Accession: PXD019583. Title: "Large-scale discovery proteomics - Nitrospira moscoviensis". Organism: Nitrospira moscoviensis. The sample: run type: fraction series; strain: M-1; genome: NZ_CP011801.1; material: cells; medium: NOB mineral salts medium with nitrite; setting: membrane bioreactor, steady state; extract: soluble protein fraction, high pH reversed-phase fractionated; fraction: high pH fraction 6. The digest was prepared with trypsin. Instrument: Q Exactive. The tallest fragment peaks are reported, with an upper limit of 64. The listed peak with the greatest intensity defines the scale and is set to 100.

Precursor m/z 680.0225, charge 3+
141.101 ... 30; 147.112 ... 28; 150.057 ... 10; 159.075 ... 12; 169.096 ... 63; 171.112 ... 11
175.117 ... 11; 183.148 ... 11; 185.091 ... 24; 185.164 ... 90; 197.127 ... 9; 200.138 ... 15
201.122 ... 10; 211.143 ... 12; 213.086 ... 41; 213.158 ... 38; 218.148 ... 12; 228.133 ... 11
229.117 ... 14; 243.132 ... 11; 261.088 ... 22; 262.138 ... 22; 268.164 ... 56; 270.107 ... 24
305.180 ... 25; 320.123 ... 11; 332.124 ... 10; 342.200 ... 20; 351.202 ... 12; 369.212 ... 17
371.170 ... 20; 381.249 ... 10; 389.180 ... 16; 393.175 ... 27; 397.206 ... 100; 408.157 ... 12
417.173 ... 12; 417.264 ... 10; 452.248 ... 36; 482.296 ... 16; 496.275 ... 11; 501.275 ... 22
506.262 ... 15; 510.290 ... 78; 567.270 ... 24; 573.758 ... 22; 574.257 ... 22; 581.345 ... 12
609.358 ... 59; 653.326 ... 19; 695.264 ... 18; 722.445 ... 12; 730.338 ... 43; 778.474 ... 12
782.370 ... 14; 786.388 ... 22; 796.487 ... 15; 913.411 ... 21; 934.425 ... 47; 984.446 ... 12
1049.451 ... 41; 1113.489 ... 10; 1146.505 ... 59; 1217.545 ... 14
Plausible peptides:
  VLPAVEIVAPDGFYDFSAK - secure
Modifications: none
Chemical formula: C97H144N20O28
Mass error: -0.1 ppm
Explained intensity: 59%
Backbone bonds with an ion: 14 of 18
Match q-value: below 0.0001
Stretches of unproven order: V1-L2, P3-A4, V5-E6, G12-F13
Peak identities: y(1) at 147.112, y(2) at 218.148, y(3) at 305.180, y(4) at 452.248, y(5) at 567.270, y(6) at 730.338, y(8) at 934.425, y(9) at 1049.451, y(10) at 1146.505, y(10)^2 at 573.758, y(11) at 1217.545, b(2) at 213.158, b(4) at 381.249, b(6) at 609.358, b(7) at 722.445, y(2)-18 at 200.138, y(2)-17 at 201.122, a(2) at 185.164, int(PAV) at 268.164, int(PDG) at 270.107, int(DGF) at 320.123, int(VEI) at 342.200, int(PAVE) at 397.206, int(PDGF) at 417.173, int(PAVEI) at 510.290, int(PDGFYD) at 695.264, y(10)^2 iso1 at 574.257